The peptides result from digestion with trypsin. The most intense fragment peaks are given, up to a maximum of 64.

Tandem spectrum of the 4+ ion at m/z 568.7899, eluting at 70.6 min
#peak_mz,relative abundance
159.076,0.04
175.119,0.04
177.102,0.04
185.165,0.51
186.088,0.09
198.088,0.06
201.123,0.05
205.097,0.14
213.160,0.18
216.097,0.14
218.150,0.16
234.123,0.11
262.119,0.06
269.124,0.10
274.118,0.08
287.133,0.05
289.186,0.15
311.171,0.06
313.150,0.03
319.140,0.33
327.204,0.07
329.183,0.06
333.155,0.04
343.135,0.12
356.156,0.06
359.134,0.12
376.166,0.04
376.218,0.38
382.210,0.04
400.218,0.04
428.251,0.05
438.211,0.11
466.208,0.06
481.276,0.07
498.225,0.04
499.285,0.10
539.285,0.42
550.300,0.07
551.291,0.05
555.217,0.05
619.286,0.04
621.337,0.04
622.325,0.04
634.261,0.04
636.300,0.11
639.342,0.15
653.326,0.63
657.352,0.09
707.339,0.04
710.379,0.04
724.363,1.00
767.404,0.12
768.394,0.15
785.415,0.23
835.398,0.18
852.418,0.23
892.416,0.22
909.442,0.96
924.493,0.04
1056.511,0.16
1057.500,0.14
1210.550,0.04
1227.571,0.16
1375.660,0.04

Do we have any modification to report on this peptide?
No modifications to list.

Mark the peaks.
218.150 y2, 289.186 y3, 376.218 y4, 539.285 y5, 653.326 y6, 724.363 y7, 852.418 y8, 909.442 y9, 1056.511 y10, 1227.571 y12, 213.160 b2, 327.204 b3, 428.251 b4, 499.285 b5, 657.352 b7, 785.415 b9, 201.123 y2-NH3, 636.300 y6-NH3, 707.339 y7-NH3, 835.398 y8-NH3, 892.416 y9-NH3, 1210.550 y12-NH3, 481.276 b5-H2O, 639.342 b7-H2O, 710.379 b8-H2O, 767.404 b9-H2O, 768.394 b9-NH3, 185.165 a2, 159.076 int(AS), 177.102 int(FG-CO), 186.088 int(GQ), 198.088 int(NT-H2O), 205.097 int(FG), 216.097 int(NT), 234.123 int(NF-CO), 262.119 int(NF), 269.124 int(NTA-H2O), 287.133 int(NTA), 311.171 int(INT-H2O), 319.140 int(FGN), 329.183 int(INT), 333.155 int(FGQ), 400.218 int(INTA), 466.208 int(FGNF)

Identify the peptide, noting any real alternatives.
VINTASAAGLFGNFGQANYSAAK
Match confidence: firm, 99%